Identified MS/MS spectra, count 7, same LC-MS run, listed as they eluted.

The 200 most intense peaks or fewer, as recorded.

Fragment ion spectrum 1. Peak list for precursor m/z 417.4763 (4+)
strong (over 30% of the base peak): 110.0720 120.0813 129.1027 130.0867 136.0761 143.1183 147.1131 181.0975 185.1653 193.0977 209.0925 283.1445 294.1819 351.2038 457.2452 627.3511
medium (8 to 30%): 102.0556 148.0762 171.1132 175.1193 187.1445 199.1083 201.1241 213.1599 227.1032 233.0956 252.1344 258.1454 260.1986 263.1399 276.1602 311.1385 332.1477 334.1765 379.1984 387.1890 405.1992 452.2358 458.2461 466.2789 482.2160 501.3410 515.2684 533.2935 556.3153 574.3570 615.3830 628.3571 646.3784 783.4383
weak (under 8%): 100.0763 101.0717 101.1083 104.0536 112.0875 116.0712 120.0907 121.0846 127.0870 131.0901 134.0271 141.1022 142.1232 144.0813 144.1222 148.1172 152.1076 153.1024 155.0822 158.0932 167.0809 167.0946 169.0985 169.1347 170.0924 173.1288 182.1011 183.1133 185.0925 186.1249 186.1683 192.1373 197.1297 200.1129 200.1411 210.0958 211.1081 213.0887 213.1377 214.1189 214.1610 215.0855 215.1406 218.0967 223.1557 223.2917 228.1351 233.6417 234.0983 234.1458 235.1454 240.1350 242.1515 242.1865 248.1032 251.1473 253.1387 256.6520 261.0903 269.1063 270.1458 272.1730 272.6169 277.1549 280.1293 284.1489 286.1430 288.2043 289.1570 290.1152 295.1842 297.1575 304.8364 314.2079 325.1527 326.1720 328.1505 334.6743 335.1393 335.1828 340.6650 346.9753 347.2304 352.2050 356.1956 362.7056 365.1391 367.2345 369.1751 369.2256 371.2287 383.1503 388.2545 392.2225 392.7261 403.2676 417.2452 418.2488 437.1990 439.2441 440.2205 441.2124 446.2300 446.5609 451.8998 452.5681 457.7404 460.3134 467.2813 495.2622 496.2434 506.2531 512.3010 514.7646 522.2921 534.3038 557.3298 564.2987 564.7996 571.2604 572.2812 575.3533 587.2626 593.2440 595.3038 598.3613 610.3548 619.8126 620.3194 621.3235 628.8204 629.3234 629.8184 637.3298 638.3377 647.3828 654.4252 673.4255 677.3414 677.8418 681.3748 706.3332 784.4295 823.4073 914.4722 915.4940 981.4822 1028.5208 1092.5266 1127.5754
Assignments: 147.1131 (y1), 405.1992 (y3), 533.2935 (y4), 646.3784 (y5), 783.4383 (y6), 392.2225 (y6^2), 914.4722 (y7), 457.7404 (y7^2), 1028.5208 (y8), 514.7646 (y8^2), 564.2987 (y9^2), 628.8204 (y10^2), 677.3414 (y11^2), 451.8998 (y11^3), 213.1599 (b2), 314.2079 (b3), 129.1027 (y1-H2O), 130.0867 (y1-NH3), 258.1454 (y2-H2O), 387.1890 (y3-H2O), 506.2531 (y8-NH3^2), 619.8126 (y10-H2O^2), 522.2921 (b5-H2O), 185.1653 (a2), 326.1720 (internal PEV), 328.1505 (internal TPE), 371.2287 (internal IKE), 383.1503 (internal NMH), 482.2160 (internal VNMH), 101.1083 (imm K), 102.0556 (imm E), 104.0536 (imm M), 110.0720 (imm H), 131.0901 (y1-NH3 isotope), 148.1172 (y1 isotope), 186.1683 (a2 isotope), 214.1610 (b2 isotope), 392.7261 (y6^2 isotope), 515.2684 (y8^2 isotope), 564.7996 (y9^2 isotope), 620.3194 (y10-H2O^2 isotope), 629.3234 (y10^2 isotope), 647.3828 (y5 isotope), 677.8418 (y11^2 isotope)
What it could be: {"VLTPEVNMHIKEEK": "almost certain, 99%"}
Modified residues: none
Explained intensity: 28%
Organism: Homo sapiens
Neutral mass: 1665.876 Da

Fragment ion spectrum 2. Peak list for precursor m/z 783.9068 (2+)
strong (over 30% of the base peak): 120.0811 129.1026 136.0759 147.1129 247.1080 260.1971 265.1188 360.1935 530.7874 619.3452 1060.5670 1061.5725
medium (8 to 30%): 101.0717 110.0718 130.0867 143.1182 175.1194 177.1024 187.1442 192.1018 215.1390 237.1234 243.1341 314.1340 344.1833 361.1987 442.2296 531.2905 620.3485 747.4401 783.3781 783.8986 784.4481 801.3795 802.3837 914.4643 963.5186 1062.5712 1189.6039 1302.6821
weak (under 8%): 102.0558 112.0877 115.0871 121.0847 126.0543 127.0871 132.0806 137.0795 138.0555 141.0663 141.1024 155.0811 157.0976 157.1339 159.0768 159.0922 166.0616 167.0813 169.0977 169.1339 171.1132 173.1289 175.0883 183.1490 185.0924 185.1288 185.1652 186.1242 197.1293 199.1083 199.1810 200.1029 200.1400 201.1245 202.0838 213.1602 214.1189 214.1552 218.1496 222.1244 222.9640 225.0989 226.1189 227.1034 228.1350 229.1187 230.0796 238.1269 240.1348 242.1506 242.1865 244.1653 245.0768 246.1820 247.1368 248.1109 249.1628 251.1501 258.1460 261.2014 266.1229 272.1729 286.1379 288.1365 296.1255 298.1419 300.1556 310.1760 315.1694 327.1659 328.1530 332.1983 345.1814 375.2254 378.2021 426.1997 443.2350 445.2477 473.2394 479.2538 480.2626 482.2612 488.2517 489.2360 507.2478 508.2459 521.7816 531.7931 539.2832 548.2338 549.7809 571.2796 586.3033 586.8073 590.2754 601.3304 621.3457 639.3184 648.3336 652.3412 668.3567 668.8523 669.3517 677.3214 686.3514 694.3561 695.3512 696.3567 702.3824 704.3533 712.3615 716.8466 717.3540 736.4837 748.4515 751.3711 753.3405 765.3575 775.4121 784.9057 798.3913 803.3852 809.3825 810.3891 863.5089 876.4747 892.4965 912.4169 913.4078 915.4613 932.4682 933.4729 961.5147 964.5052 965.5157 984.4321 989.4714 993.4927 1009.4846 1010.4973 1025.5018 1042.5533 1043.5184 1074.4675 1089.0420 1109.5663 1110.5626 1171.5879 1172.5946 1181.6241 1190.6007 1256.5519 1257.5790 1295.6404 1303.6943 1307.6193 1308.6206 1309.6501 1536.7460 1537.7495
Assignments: 147.1129 (y1), 260.1971 (y2), 375.2254 (y3), 619.3452 (y5), 747.4401 (y6), 876.4747 (y7), 963.5186 (y8), 482.2612 (y8^2), 1060.5670 (y9), 530.7874 (y9^2), 1189.6039 (y10), 1302.6821 (y11), 702.3824 (y12^2), 265.1188 (b2), 378.2021 (b3), 507.2478 (b4), 1307.6193 (b11), 129.1026 (y1-H2O), 130.0867 (y1-NH3), 242.1865 (y2-H2O), 601.3304 (y5-H2O), 1042.5533 (y9-H2O), 521.7816 (y9-H2O^2), 1171.5879 (y10-H2O), 586.3033 (y10-H2O^2), 247.1080 (b2-H2O), 360.1935 (b3-H2O), 489.2360 (b4-H2O), 237.1234 (a2), 479.2538 (a4), 157.0976 (internal PS-CO), 167.0813 (internal PS-H2O), 185.0924 (internal PS), 187.1442 (internal TL-CO), 197.1293 (internal TL-H2O), 199.1083 (internal EP-CO), 201.1245 (internal DL-CO), 215.1390 (internal TL), 227.1034 (internal EP), 229.1187 (internal DL), 240.1348 (internal EK-H2O), 243.1341 (internal LE), 258.1460 (internal EK), 296.1255 (internal EPS-H2O), 314.1340 (internal EPS), 344.1833 (internal TLE), 442.2296 (internal PSEK), 473.2394 (internal PFDL), 488.2517 (internal KPFD), 539.2832 (internal PSEKP), 686.3514 (internal PSEKPF), 102.0558 (imm E), 120.0811 (imm F), 136.0759 (imm Y), 121.0847 (imm F isotope), 137.0795 (imm Y isotope), 238.1269 (a2 isotope), 248.1109 (b2-H2O isotope), 261.2014 (y2 isotope), 266.1229 (b2 isotope), 361.1987 (b3-H2O isotope), 443.2350 (internal PSEK isotope), 531.2905 (y9^2 isotope), 531.7931 (y9^2 2nd isotope), 586.8073 (y10-H2O^2 isotope), 620.3485 (y5 isotope), 1061.5725 (y9 isotope), 1062.5712 (y9 2nd isotope), 1172.5946 (y10-H2O isotope), 1190.6007 (y10 isotope), 1303.6943 (y11 isotope), 1308.6206 (b11 isotope)
What it could be: {"YTLEPSEKPFDLK": "almost certain, 99%"}
Modified residues: none
Explained intensity: 66%
Organism: Homo sapiens
Neutral mass: 1565.799 Da

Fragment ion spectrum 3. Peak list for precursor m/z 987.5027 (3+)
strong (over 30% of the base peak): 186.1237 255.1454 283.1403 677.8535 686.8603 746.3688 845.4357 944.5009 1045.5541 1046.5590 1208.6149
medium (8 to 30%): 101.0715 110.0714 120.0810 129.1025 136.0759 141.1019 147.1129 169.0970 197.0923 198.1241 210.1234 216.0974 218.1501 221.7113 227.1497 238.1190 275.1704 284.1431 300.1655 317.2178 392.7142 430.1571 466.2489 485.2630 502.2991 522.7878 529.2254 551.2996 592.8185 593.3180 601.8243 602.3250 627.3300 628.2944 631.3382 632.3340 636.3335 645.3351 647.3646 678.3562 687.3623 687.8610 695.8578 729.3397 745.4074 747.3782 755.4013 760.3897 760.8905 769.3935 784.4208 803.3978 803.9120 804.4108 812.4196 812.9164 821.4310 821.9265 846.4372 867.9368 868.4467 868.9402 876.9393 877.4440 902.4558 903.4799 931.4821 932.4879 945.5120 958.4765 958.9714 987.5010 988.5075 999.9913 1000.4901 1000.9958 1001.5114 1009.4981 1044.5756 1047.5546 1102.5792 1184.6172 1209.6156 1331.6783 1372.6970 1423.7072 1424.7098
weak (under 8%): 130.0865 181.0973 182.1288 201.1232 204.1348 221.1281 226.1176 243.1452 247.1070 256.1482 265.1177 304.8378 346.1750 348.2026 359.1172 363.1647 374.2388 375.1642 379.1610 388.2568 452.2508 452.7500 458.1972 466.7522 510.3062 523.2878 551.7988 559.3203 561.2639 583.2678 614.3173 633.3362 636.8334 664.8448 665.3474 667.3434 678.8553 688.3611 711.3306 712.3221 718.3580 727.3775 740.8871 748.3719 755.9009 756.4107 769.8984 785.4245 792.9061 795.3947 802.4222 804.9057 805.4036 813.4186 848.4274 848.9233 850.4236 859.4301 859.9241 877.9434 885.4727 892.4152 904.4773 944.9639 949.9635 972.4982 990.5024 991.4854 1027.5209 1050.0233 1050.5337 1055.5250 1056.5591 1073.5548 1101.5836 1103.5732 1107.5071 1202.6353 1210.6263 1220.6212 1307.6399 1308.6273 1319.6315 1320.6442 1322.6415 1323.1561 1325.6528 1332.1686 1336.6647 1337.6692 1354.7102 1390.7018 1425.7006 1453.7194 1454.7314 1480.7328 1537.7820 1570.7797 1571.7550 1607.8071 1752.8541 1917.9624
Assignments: 147.1129 (y1), 218.1501 (y2), 317.2178 (y3), 388.2568 (y4), 502.2991 (y5), 631.3382 (y6), 746.3688 (y7), 845.4357 (y8), 944.5009 (y9), 1045.5541 (y10), 1208.6149 (y11), 1336.6647 (y12), 1423.7072 (y13), 1570.7797 (y14), 1202.6353 (b11), 601.8243 (b11^2), 645.3351 (b12^2), 1390.7018 (b13), 695.8578 (b13^2), 1537.7820 (b14), 769.3935 (b14^2), 812.9164 (b15^2), 876.9393 (b16^2), 958.4765 (b17^2), 1322.6415 (b24^2), 129.1025 (y1-H2O), 130.0865 (y1-NH3), 201.1232 (y2-NH3), 614.3173 (y6-NH3), 729.3397 (y7-NH3), 1319.6315 (y12-NH3), 1184.6172 (b11-H2O), 592.8185 (b11-H2O^2), 636.3335 (b12-H2O^2), 1372.6970 (b13-H2O), 686.8603 (b13-H2O^2), 760.3897 (b14-H2O^2), 1607.8071 (b15-NH3), 803.9120 (b15-H2O^2), 867.9368 (b16-H2O^2), 949.9635 (b17-NH3^2), 999.9913 (b18-H2O^2), 1050.0233 (b19-NH3^2), 987.5010 (precursor^3), 186.1237 (internal GK), 216.0974 (internal SQ), 247.1070 (internal YT-H2O), 265.1177 (internal YT), 348.2026 (internal PIH), 359.1172 (internal DEN), 363.1647 (internal FSQ), 379.1610 (internal SQY), 430.1571 (internal DENA), 485.2630 (internal PIHH), 632.3340 (internal PIHHF), 101.0715 (imm Q), 110.0714 (imm H), 120.0810 (imm F), 136.0759 (imm Y), 593.3180 (b11-H2O^2 isotope), 602.3250 (b11^2 isotope), 633.3362 (internal PIHHF isotope), 636.8334 (b12-H2O^2 isotope), 687.3623 (b13-H2O^2 isotope), 687.8610 (b13-H2O^2 2nd isotope), 688.3611 (b13-H2O^2 3rd isotope), 747.3782 (y7 isotope), 760.8905 (b14-H2O^2 isotope), 769.8984 (b14^2 isotope), 804.4108 (b15-H2O^2 isotope), 804.9057 (b15-H2O^2 2nd isotope), 805.4036 (b15-H2O^2 3rd isotope), 813.4186 (b15^2 isotope), 846.4372 (y8 isotope), 877.4440 (b16^2 isotope), 877.9434 (b16^2 2nd isotope), 945.5120 (y9 isotope), 958.9714 (b17^2 isotope), 1000.4901 (b18-H2O^2 isotope), 1000.9958 (b18-H2O^2 2nd isotope), 1046.5590 (y10 isotope), 1047.5546 (y10 2nd isotope), 1050.5337 (b19-NH3^2 isotope), 1209.6156 (y11 isotope), 1210.6263 (y11 2nd isotope), 1320.6442 (y12-NH3 isotope), 1337.6692 (y12 isotope), 1424.7098 (y13 isotope)
What it could be: {"[Carbamyl]-SGKPIHHFVGVSTFSQYTVVDENAVAK": "almost certain, 98%"}
Modified residues: carbamylation on the N-terminus
Explained intensity: 55%
Organism: Homo sapiens
Neutral mass: 2959.486 Da

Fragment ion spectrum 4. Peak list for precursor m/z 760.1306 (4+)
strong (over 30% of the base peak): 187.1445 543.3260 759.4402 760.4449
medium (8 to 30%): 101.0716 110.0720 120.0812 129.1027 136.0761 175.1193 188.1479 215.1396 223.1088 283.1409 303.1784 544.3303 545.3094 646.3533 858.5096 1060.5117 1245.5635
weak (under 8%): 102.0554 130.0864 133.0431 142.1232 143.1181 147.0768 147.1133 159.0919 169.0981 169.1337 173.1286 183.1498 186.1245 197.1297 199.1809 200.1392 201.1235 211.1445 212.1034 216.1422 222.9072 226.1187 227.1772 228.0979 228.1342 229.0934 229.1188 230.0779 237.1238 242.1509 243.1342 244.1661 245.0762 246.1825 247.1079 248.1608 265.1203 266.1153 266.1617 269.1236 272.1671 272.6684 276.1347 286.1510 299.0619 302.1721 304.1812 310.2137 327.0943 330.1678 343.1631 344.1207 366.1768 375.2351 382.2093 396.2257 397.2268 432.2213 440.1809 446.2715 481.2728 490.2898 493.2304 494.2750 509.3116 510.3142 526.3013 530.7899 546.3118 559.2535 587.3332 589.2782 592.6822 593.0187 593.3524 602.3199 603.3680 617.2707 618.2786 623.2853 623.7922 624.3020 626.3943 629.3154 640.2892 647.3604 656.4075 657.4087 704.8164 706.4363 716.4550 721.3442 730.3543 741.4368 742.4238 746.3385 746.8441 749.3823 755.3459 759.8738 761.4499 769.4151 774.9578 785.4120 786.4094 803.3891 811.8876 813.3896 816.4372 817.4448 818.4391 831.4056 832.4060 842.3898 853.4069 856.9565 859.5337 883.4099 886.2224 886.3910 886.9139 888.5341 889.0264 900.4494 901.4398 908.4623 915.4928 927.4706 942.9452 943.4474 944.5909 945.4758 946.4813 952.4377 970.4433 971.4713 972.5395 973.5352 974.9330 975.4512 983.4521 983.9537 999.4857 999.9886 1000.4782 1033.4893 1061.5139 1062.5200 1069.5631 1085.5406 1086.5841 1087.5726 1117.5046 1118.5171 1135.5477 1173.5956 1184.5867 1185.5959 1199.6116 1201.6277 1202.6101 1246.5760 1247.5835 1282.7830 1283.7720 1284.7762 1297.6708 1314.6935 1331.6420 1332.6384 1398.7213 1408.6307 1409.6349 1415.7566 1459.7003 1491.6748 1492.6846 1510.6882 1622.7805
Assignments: 175.1193 (y1), 303.1784 (y2), 432.2213 (y3), 545.3094 (y4), 646.3533 (y5), 858.5096 (y7), 972.5395 (y8), 1086.5841 (y9), 1201.6277 (y10), 1314.6935 (y11), 1415.7566 (y12), 927.4706 (y15^2), 215.1396 (b2), 302.1721 (b3), 831.4056 (b8), 1184.5867 (b11), 1331.6420 (b12), 1459.7003 (b13), 730.3543 (b13^2), 1622.7805 (b14), 811.8876 (b14^2), 1033.4893 (b18^2), 286.1510 (y2-NH3), 629.3154 (y5-NH3), 741.4368 (y6-H2O), 742.4238 (y6-NH3), 1069.5631 (y9-NH3), 1297.6708 (y11-NH3), 1398.7213 (y12-NH3), 197.1297 (b2-H2O), 813.3896 (b8-H2O), 721.3442 (b13-H2O^2), 853.4069 (b15-H2O^2), 187.1445 (a2), 173.1286 (internal IS-CO), 201.1235 (internal IS), 226.1187 (internal PQ), 229.0934 (internal NN), 229.1188 (internal LD), 230.0779 (internal DN), 237.1238 (internal YT-CO), 243.1342 (internal LE), 247.1079 (internal YT-H2O), 265.1203 (internal YT), 276.1347 (internal QF), 330.1678 (internal TLD), 343.1631 (internal LDN), 344.1207 (internal DNN), 493.2304 (internal YTLD), 101.0716 (imm Q), 102.0554 (imm E), 110.0720 (imm H), 120.0812 (imm F), 136.0761 (imm Y), 188.1479 (a2 isotope), 216.1422 (b2 isotope), 304.1812 (y2 isotope), 546.3118 (y4 isotope), 647.3604 (y5 isotope), 832.4060 (b8 isotope), 973.5352 (y8 isotope), 1185.5959 (b11 isotope), 1332.6384 (b12 isotope)
What it could be: {"TISSASFHPQQFQYTLDNNVLTLEQR": "almost certain, 99%"}
Modified residues: none
Explained intensity: 40%
Organism: Homo sapiens
Neutral mass: 3036.493 Da

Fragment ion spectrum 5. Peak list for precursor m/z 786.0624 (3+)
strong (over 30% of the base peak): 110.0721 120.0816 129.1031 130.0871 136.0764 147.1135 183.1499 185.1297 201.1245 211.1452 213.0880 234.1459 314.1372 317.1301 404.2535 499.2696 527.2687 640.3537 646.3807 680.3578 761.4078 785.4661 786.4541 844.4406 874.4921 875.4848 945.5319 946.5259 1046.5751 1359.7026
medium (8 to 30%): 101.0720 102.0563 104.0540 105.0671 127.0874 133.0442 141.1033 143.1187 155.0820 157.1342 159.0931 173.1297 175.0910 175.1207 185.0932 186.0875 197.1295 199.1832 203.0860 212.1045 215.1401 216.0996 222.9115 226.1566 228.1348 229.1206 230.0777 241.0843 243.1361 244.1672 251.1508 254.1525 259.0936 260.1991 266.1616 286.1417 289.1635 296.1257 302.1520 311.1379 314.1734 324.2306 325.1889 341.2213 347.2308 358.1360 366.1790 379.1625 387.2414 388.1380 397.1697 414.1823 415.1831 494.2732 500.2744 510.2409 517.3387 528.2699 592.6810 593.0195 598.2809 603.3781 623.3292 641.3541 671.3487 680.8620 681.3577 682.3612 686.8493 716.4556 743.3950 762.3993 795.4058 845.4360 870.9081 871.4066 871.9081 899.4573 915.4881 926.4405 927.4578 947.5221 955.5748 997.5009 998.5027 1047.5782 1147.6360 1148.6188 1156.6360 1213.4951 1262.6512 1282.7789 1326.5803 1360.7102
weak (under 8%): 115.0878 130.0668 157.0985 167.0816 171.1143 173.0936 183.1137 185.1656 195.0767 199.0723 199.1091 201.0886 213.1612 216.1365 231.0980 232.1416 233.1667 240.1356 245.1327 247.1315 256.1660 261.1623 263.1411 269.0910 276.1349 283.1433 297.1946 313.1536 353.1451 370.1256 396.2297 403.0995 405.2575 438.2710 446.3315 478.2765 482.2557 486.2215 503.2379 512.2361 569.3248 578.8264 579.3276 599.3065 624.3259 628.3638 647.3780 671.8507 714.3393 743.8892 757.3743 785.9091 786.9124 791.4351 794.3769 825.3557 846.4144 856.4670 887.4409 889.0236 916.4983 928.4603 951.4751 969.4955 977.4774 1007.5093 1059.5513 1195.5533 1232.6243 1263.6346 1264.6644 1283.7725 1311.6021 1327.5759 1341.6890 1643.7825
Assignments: 147.1135 (y1), 234.1459 (y2), 347.2308 (y3), 404.2535 (y4), 517.3387 (y5), 646.3807 (y6), 761.4078 (y7), 874.4921 (y8), 945.5319 (y9), 1046.5751 (y10), 1147.6360 (y11), 1262.6512 (y12), 1359.7026 (y13), 680.3578 (y13^2), 203.0860 (b2), 317.1301 (b3), 414.1823 (b4), 527.2687 (b5), 640.3537 (b6), 926.4405 (b10), 129.1031 (y1-H2O), 130.0871 (y1-NH3), 216.1365 (y2-H2O), 628.3638 (y6-H2O), 743.3950 (y7-H2O), 1341.6890 (y13-H2O), 671.3487 (y13-H2O^2), 510.2409 (b5-NH3), 623.3292 (b6-NH3), 175.0910 (a2), 499.2696 (a5), 186.0875 (internal GGA), 230.0777 (internal GN[Deamidated]G), 283.1433 (internal ANP), 286.1417 (internal IGN[Deamidated]), 296.1257 (internal PDT-H2O), 314.1372 (internal PDT), 324.2306 (internal PII), 325.1889 (internal NPI), 396.2297 (internal ANPI), 415.1831 (internal PDTT), 438.2710 (internal NPII), 486.2215 (internal PDTTA), 599.3065 (internal PDTTAL), 102.0563 (imm E), 104.0540 (imm M), 405.2575 (y4 isotope), 500.2744 (a5 isotope), 528.2699 (b5 isotope), 641.3541 (b6 isotope), 647.3780 (y6 isotope), 671.8507 (y13-H2O^2 isotope), 680.8620 (y13^2 isotope), 681.3577 (y13^2 2nd isotope), 1047.5782 (y10 isotope), 1360.7102 (y13 isotope)
What it could be: {"MANPIIGN[Deamidated]GGAPDTTALDELGLSK": "almost certain, 99%"}
Modified residues: deamidation on N8
Explained intensity: 39%
Organism: Homo sapiens
Neutral mass: 2355.165 Da

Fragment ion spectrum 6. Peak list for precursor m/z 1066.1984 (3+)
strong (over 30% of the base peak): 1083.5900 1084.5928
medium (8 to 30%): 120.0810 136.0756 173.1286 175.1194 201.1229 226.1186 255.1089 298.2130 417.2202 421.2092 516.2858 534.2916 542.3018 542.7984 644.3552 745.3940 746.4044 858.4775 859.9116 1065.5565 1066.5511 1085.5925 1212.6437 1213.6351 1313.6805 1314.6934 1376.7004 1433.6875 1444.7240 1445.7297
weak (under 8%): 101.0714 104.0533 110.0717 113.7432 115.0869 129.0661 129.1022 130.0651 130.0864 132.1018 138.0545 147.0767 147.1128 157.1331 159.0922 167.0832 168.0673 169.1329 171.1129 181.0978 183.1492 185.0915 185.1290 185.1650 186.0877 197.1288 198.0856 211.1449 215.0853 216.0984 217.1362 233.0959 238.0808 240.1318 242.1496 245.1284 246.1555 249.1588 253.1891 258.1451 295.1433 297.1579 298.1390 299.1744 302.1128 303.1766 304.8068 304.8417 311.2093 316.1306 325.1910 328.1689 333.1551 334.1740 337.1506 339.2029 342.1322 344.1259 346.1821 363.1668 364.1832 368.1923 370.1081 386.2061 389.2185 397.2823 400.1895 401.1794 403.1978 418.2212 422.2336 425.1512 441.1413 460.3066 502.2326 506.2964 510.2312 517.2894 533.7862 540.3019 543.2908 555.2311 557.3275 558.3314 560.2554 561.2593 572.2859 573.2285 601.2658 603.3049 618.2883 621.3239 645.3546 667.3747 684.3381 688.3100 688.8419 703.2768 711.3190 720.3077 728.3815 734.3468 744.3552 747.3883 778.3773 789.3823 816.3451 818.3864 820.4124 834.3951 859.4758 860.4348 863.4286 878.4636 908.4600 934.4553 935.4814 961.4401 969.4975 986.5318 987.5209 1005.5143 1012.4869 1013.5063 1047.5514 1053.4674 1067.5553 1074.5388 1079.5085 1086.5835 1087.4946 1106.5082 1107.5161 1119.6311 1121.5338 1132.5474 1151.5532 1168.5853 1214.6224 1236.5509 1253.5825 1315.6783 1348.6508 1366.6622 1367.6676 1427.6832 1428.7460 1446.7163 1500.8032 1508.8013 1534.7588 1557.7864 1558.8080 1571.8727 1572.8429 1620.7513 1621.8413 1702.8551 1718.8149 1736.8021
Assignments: 175.1194 (y1), 303.1766 (y2), 417.2202 (y3), 516.2858 (y4), 644.3552 (y5), 745.3940 (y6), 858.4775 (y7), 986.5318 (y8), 1083.5900 (y9), 542.3018 (y9^2), 1212.6437 (y10), 1313.6805 (y11), 1444.7240 (y12), 1557.7864 (y13), 201.1229 (b2), 364.1832 (b3), 421.2092 (b4), 534.2916 (b5), 621.3239 (b6), 863.4286 (b8), 934.4553 (b9), 1106.5082 (b11), 1253.5825 (b12), 1366.6622 (b13), 400.1895 (y3-NH3), 969.4975 (y8-NH3), 533.7862 (y9-NH3^2), 1427.6832 (y12-NH3), 346.1821 (b3-H2O), 403.1978 (b4-H2O), 603.3049 (b6-H2O), 1236.5509 (b12-NH3), 1348.6508 (b13-H2O), 1620.7513 (b16-H2O), 173.1286 (a2), 506.2964 (a5), 129.0661 (internal AG), 171.1129 (internal GI), 186.0877 (internal NA), 198.0856 (internal SQ-H2O), 215.0853 (internal MT-H2O), 216.0984 (internal SQ), 226.1186 (internal PQ), 233.0959 (internal MT), 240.1318 (internal GIS-H2O), 242.1496 (internal LQ), 258.1451 (internal GIS), 334.1740 (internal LYG), 339.2029 (internal PQI), 386.2061 (internal GISQ), 389.2185 (internal FLQ), 401.1794 (internal SQNA), 667.3747 (internal PQITQV), 101.0714 (imm Q), 104.0533 (imm M), 120.0810 (imm F), 136.0756 (imm Y), 418.2212 (y3 isotope), 517.2894 (y4 isotope), 542.7984 (y9^2 isotope), 645.3546 (y5 isotope), 859.4758 (y7 isotope), 1084.5928 (y9 isotope), 1085.5925 (y9 2nd isotope), 1107.5161 (b11 isotope), 1314.6934 (y11 isotope), 1367.6676 (b13 isotope), 1445.7297 (y12 isotope)
What it could be: {"SLYGISQNAGDFLQGSIMTEPQITQVNQR picked at isotope +1": "highly likely, 90%"}
Modified residues: none
Explained intensity: 63%
Organism: Homo sapiens
Neutral mass: 3195.573 Da (M+1 peak)

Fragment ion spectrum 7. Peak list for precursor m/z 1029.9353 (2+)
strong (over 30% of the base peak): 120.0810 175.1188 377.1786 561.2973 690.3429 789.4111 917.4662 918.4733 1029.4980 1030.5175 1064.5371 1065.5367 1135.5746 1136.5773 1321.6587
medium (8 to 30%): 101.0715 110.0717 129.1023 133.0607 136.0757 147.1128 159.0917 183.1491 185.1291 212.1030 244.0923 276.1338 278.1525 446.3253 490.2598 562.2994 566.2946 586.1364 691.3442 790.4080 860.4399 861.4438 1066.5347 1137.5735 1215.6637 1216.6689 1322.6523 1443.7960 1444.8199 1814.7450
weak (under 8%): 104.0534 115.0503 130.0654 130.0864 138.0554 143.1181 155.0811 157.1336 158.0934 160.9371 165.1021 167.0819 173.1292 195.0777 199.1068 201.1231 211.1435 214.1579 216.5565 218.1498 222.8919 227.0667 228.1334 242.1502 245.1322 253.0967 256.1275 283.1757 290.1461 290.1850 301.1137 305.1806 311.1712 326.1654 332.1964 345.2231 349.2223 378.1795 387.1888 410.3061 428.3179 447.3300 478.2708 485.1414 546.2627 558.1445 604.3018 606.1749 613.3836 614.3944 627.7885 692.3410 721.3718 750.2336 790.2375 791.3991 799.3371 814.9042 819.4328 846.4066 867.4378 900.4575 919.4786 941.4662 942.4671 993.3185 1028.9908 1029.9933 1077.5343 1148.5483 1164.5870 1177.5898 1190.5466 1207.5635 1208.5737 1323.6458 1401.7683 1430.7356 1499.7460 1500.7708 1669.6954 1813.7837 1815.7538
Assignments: 175.1188 (y1), 290.1461 (y2), 377.1786 (y3), 490.2598 (y4), 561.2973 (y5), 690.3429 (y6), 789.4111 (y7), 860.4399 (y8), 917.4662 (y9), 1064.5371 (y10), 1135.5746 (y11), 1321.6587 (y12), 158.0934 (y1-NH3), 157.1336 (internal AI-CO), 173.1292 (internal IS-CO), 185.1291 (internal AI), 201.1231 (internal IS), 228.1334 (internal GAV), 276.1338 (internal AFG), 387.1888 (internal AISD), 120.0810 (imm F), 159.0917 (imm W), 378.1795 (y3 isotope), 562.2994 (y5 isotope), 691.3442 (y6 isotope), 692.3410 (y6 2nd isotope), 790.4080 (y7 isotope), 918.4733 (y9 isotope), 919.4786 (y9 2nd isotope), 1065.5367 (y10 isotope), 1066.5347 (y10 2nd isotope), 1136.5773 (y11 isotope), 1137.5735 (y11 2nd isotope), 1322.6523 (y12 isotope), 1323.6458 (y12 2nd isotope)
What it could be: {"Q[Deamidated]GSC[Carbamidomethyl]GSC[Carbamidomethyl]WAFGAVEAISDR": "almost certain, 99%"}
Modified residues: deamidation on Q1, carbamidomethylation on C4 and carbamidomethylation on C7
Explained intensity: 56%
Organism: Homo sapiens
Neutral mass: 2057.856 Da

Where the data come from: Derived from Homo sapiens. Sample details: material: liver tissue; method: LC-MS/MS, Q Exactive HF. The data were collected using HCD fragmentation.